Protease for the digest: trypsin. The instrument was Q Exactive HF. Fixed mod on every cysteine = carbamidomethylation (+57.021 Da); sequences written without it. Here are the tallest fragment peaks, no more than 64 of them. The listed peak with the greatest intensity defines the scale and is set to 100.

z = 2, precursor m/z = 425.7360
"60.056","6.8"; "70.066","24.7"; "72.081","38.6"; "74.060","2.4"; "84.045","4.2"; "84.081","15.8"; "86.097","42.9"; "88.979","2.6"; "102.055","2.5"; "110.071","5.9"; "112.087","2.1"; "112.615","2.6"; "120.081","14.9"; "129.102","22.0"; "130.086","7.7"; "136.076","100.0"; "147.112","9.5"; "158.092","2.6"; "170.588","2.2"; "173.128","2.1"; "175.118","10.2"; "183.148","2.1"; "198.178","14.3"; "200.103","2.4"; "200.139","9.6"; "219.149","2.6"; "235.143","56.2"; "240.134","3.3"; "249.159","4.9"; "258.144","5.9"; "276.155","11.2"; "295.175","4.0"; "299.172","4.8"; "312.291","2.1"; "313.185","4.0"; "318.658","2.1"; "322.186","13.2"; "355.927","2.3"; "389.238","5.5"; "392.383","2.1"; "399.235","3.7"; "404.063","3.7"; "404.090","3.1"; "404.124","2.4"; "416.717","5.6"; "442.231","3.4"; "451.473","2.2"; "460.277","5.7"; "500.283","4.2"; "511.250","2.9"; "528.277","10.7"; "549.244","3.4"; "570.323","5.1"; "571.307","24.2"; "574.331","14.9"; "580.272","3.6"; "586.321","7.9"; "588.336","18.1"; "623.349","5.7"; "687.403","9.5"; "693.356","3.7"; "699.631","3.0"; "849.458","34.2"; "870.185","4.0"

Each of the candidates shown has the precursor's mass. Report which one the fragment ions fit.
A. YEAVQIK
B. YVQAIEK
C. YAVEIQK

Answer: B (YVQAIEK).

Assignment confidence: very strong
Peak annotations: 72.081 = Imm-V, 84.045 = Imm-E-H2O, 84.081 = Imm-K-NH3, 86.097 = Imm-L/I, 102.055 = Imm-E, 129.102 = y1-H2O, 130.086 = y1-NH3, 136.076 = Imm-Y, 147.112 = y1, 200.103 = internal QA, 235.143 = a2, 258.144 = y2-H2O, 276.155 = y2, 299.172 = internal VQA, 313.185 = internal QAI, 389.238 = y3, 442.231 = internal QAIE, 460.277 = y4, 570.323 = y5-H2O, 571.307 = y5-NH3, 588.336 = y5, 687.403 = y6